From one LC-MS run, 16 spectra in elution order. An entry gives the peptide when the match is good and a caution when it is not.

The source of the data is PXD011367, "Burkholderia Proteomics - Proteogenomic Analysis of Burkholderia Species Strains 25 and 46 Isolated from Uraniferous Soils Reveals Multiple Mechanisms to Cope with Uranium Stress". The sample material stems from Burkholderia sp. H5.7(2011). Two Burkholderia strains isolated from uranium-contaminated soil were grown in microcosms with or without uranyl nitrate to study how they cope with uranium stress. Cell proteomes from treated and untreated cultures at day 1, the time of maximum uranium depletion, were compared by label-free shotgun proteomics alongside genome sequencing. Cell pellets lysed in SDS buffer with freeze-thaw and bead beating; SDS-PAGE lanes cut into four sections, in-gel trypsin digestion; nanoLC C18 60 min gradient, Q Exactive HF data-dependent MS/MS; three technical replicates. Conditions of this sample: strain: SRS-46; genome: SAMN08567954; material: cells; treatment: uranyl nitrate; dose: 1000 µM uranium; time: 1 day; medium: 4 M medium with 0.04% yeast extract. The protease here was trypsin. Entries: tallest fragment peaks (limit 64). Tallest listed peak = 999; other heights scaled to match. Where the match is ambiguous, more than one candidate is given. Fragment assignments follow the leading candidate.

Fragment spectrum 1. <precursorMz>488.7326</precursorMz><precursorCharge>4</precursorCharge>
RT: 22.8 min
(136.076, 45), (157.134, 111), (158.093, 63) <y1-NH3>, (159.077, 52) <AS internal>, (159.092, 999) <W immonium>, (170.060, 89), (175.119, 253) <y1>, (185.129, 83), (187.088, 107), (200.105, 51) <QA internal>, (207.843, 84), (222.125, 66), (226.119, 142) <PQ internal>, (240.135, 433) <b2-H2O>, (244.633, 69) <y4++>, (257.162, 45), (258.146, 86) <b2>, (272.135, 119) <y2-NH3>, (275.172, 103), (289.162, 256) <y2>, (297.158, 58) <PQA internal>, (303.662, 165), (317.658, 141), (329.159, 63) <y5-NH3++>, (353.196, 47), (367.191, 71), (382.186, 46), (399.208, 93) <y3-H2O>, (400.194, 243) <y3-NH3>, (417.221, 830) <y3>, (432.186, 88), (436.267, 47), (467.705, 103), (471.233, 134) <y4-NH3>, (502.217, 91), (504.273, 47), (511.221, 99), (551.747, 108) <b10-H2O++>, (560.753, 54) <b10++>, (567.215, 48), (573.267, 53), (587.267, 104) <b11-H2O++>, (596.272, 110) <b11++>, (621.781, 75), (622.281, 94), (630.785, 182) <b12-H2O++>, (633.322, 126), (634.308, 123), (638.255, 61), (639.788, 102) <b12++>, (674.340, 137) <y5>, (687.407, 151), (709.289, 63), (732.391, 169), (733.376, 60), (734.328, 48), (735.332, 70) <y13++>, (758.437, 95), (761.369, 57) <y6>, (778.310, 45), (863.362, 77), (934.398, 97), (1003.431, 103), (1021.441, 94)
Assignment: EKPQAAGH[Carbamidomethyl]DEASWAQNR (unlikely, 35%) or EKPQAAGHD[Carbamidomethyl]EASWAQNR (unlikely, 15%) or EKPQAAGHDE[Carbamidomethyl]ASWAQNR (unlikely, 15%)
Positional isomers that this scan does not fully resolve.

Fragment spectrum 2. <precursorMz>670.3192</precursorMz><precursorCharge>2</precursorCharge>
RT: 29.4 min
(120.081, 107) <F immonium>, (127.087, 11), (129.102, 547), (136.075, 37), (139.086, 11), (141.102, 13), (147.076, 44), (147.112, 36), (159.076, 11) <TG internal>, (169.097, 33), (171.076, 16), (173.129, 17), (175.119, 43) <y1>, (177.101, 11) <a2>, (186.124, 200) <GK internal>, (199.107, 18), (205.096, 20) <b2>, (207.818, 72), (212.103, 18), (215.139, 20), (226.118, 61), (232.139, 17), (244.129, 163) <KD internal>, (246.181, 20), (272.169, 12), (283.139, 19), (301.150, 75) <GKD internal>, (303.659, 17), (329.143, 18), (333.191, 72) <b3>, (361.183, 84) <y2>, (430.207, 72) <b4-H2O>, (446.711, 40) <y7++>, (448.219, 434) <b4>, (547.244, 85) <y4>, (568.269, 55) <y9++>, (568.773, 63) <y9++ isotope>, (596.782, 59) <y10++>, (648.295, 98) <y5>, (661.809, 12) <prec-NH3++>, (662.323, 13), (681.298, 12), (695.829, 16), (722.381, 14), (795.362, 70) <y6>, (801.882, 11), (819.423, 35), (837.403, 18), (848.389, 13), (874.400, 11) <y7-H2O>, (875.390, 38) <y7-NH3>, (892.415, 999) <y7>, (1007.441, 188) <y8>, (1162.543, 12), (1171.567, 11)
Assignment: FGKDPFTGEE[Carbamidomethyl]R (likely, 70%)

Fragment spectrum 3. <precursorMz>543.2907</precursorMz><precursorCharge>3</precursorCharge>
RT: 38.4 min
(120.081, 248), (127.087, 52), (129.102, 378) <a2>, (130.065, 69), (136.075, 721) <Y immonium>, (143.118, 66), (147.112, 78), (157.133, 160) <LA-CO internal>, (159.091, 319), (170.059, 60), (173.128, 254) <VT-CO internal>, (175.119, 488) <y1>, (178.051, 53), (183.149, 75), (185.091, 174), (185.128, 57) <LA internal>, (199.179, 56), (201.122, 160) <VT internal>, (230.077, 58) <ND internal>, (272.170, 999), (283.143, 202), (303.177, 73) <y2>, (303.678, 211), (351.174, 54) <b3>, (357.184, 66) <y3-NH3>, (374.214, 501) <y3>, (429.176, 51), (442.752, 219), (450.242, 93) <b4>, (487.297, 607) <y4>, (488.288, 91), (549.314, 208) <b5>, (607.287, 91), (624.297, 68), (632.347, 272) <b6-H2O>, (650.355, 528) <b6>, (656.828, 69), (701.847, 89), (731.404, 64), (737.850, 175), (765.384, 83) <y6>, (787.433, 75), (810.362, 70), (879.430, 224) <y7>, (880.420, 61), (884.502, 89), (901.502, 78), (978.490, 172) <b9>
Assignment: GVH[Carbamidomethyl]VVTVNDYLAQR (possible, 40%) or [Carbamidomethyl]-GVHVVTVNDYLAQR (unlikely, 35%)
Positional isomers that this scan does not fully resolve.

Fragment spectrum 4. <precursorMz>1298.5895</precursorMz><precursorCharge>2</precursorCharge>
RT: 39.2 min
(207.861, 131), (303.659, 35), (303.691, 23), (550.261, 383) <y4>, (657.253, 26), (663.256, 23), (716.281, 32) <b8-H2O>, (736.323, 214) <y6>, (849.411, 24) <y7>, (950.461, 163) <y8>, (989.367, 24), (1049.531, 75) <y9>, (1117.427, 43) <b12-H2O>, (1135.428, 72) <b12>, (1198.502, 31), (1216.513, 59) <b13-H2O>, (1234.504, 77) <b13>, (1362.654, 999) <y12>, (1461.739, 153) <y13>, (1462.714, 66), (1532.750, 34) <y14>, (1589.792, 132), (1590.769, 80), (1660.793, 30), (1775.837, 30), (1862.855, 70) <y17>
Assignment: SSSQGTADASD[Carbamidomethyl]AVPSEVTLGEPYDR (unlikely, 35%)

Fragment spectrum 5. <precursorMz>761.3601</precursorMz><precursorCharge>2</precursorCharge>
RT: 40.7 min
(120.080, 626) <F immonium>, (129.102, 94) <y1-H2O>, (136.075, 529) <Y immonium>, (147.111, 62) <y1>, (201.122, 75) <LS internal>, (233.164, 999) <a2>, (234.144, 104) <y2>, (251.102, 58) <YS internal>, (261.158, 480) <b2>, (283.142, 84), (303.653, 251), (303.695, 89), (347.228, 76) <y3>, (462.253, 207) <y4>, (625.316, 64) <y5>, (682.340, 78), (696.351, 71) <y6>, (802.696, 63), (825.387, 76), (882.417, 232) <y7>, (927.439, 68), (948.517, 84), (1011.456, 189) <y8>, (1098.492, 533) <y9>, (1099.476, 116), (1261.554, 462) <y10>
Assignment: LFYSEE[Carbamidomethyl]AYDLSK (likely, 70%)

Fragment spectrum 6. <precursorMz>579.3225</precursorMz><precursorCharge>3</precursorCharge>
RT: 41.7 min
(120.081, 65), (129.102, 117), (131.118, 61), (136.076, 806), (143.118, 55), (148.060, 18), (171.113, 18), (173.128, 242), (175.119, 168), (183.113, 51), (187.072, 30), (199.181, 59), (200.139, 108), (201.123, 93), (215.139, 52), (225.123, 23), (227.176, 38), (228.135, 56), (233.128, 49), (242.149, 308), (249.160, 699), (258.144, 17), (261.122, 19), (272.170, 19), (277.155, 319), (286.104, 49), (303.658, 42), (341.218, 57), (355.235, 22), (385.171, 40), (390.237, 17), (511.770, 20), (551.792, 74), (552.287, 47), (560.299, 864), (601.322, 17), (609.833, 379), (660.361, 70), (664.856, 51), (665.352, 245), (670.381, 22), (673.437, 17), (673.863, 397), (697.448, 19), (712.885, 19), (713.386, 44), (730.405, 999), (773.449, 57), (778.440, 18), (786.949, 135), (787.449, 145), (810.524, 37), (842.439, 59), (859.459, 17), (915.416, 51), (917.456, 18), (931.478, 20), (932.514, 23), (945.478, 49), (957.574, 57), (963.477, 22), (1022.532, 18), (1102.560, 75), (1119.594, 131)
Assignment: not identified

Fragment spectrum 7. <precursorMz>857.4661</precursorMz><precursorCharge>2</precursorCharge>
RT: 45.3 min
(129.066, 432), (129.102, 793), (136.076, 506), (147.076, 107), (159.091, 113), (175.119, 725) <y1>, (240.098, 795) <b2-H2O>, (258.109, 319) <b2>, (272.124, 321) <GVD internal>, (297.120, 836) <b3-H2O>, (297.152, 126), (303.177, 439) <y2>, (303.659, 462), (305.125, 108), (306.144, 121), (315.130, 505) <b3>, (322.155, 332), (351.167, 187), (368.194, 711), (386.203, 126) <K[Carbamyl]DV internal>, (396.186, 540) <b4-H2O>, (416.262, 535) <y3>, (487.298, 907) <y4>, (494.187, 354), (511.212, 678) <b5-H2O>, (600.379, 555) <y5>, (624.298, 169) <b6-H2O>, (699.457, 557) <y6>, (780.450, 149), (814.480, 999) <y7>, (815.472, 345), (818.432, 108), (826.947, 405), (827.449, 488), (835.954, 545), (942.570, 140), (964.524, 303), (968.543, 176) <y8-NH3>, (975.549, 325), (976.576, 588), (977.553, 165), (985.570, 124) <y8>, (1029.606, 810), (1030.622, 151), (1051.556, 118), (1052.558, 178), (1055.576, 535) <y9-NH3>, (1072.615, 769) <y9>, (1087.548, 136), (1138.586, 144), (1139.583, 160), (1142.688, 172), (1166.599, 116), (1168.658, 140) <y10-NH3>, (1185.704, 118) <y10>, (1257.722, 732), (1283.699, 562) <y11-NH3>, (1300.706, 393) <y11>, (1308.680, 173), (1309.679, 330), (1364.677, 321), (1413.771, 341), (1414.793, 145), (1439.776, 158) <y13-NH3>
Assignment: EQGVDLSK[Carbamyl]DVLALQR (probable, 90%)
PTMs: carbamylation on K8

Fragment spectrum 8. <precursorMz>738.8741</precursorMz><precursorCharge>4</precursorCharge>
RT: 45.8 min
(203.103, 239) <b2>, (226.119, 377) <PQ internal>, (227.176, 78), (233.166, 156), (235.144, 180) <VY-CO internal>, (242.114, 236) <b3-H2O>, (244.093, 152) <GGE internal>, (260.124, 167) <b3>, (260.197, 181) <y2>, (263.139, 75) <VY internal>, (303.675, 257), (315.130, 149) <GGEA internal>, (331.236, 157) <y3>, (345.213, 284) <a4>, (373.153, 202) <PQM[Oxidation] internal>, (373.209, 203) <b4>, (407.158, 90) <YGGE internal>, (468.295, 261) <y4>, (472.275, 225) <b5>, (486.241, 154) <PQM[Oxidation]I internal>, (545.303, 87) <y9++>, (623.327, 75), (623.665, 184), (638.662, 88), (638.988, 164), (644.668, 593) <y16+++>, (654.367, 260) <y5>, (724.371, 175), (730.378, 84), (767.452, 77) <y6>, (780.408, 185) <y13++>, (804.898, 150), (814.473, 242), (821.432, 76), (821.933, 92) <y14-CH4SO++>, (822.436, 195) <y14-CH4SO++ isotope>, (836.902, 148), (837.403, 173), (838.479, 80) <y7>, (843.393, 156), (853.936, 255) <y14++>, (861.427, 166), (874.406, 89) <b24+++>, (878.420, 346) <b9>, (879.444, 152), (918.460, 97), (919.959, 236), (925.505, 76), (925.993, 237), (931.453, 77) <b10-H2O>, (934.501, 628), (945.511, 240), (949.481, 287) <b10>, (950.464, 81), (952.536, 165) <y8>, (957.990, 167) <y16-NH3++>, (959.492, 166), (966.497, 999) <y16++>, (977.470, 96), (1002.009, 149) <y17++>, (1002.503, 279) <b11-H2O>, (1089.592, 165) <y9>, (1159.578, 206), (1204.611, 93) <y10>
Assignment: TTGIVYGGEAAPQM[Oxidation]IELDHNALWHALK picked at isotope +1 (probable, 85%)
PTMs: oxidation on M14

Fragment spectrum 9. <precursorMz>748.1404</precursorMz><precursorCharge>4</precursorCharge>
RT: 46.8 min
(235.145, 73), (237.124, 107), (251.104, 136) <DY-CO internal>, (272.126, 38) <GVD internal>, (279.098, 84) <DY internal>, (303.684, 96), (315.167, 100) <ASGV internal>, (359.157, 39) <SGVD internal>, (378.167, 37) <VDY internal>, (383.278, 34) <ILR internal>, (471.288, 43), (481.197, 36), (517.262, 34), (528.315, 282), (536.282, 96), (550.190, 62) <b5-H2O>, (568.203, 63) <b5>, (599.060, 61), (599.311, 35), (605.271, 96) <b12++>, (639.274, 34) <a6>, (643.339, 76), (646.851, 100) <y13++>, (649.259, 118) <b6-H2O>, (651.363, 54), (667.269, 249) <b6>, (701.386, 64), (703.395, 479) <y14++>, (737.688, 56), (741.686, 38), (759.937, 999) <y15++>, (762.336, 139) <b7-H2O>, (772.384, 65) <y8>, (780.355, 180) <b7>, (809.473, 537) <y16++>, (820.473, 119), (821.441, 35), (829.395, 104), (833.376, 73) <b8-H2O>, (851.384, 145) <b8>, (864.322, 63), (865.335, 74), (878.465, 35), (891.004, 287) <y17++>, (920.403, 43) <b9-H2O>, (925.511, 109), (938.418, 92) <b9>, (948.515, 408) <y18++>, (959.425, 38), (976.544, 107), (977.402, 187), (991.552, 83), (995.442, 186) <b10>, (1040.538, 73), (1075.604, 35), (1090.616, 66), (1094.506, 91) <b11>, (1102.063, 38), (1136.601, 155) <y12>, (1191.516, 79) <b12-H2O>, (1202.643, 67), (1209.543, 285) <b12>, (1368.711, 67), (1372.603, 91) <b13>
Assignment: EGD[Methyl]DHVIASGVDYVILRPGPLADEPGVGK (unlikely, 35%) or EGDD[Methyl]HVIASGVDYVILRPGPLADEPGVGK (unlikely, 35%) or E[Methyl]GDDHVIASGVDYVILRPGPLADEPGVGK (unlikely, 20%)
Positional isomers that this scan does not fully resolve.

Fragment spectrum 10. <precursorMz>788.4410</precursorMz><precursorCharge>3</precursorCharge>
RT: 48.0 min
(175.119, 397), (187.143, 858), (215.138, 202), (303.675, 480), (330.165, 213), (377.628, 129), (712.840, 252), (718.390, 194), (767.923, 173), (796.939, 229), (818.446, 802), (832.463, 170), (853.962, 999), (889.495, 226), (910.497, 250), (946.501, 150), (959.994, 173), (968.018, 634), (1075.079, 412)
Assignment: none found

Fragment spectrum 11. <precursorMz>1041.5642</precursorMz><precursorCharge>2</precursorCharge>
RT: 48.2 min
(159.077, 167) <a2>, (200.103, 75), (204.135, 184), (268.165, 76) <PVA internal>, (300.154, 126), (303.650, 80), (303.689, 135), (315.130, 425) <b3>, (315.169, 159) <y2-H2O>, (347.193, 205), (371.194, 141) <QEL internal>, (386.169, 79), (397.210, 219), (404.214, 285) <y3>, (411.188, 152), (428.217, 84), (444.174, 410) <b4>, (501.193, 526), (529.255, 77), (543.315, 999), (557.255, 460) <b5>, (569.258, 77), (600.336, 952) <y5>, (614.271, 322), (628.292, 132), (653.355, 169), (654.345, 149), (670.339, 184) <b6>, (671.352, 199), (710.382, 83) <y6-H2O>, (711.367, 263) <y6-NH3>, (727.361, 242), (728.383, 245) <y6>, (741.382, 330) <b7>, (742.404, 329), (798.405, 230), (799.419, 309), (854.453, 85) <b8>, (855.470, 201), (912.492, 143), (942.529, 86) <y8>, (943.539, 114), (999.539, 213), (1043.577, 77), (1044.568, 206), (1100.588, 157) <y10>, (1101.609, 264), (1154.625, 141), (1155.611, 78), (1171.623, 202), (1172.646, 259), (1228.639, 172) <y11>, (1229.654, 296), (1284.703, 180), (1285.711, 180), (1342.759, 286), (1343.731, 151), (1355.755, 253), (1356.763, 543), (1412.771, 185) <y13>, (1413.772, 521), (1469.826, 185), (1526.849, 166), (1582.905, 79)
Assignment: DAQELIALQASLTQPVAE[Carbamidomethyl]K (possible, 50%) or DAQELIALQASLTQPVAEK[Carbamidomethyl] (unlikely, 25%)
Positional isomers that this scan does not fully resolve.

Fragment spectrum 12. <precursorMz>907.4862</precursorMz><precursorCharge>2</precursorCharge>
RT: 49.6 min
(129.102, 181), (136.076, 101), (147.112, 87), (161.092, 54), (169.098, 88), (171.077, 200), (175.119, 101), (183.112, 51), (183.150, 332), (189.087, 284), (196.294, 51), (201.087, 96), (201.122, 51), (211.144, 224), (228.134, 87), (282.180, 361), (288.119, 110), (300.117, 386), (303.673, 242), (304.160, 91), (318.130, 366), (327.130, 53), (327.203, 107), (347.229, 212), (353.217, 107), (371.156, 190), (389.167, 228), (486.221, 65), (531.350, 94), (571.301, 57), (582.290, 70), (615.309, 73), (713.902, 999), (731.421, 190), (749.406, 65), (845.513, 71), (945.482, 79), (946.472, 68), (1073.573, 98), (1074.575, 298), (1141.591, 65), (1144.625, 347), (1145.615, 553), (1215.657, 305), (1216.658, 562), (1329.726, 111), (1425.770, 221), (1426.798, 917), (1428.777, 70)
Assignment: none found

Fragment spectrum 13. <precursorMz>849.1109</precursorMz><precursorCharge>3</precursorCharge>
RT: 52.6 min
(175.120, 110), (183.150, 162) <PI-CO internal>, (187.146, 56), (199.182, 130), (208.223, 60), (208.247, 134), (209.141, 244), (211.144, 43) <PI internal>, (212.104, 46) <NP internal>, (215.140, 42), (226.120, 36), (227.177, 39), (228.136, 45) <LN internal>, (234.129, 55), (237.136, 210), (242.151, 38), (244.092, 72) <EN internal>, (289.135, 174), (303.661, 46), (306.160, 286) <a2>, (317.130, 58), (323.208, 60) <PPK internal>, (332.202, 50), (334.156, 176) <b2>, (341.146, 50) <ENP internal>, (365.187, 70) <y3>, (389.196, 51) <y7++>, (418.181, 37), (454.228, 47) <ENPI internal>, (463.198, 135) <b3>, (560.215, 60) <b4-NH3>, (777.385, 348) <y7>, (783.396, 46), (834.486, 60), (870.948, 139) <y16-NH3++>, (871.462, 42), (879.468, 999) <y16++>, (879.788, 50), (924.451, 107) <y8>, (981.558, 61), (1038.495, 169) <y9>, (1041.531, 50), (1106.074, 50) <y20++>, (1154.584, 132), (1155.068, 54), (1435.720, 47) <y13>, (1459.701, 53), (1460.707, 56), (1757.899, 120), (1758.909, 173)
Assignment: WFENPIPPKGLNLNFPLSDSMK picked at isotope +1 (probable, 90%)
PTMs: none

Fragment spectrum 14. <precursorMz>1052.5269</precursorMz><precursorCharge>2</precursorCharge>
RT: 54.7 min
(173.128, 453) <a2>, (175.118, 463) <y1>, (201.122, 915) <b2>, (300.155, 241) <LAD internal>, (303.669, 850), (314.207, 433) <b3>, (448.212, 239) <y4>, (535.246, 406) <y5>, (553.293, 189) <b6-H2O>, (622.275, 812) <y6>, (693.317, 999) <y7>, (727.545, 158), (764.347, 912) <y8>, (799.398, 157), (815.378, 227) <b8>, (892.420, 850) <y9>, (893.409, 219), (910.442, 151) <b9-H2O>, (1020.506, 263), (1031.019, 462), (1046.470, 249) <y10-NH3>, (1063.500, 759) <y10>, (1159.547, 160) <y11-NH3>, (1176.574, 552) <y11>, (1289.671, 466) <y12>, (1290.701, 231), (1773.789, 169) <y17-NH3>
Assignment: TVLADAEDLLK[Carbamyl]QAASSTGDR (probable, 90%)
PTMs: carbamylation on K11

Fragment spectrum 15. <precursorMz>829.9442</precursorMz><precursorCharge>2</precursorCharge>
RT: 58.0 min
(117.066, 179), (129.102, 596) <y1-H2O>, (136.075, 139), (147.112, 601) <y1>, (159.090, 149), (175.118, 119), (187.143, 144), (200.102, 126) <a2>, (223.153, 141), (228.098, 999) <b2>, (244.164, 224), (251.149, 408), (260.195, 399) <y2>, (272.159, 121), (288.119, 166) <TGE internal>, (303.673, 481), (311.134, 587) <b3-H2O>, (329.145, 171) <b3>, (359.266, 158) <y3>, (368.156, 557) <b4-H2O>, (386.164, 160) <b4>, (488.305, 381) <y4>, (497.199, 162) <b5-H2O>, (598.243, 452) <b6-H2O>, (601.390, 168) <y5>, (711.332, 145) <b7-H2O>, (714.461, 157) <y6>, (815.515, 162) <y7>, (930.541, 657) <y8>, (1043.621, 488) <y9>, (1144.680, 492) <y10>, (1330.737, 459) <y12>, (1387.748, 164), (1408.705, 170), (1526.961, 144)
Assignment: [Formyl]-AQTGETLDTLLEVIK (probable, 85%)
PTMs: formylation on the N-terminus

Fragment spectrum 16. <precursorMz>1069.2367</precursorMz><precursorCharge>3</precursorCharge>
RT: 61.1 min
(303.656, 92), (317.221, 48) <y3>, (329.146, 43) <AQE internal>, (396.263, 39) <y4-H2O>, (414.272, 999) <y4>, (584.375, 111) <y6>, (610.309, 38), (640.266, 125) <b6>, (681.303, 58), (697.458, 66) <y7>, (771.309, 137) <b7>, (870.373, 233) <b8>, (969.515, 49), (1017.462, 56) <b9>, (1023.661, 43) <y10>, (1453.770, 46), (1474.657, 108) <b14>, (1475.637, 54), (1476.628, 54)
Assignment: [Carbamyl]-SSHDGLMVFTGNANPALAQEVVNILGIPLGK (possible, 40%)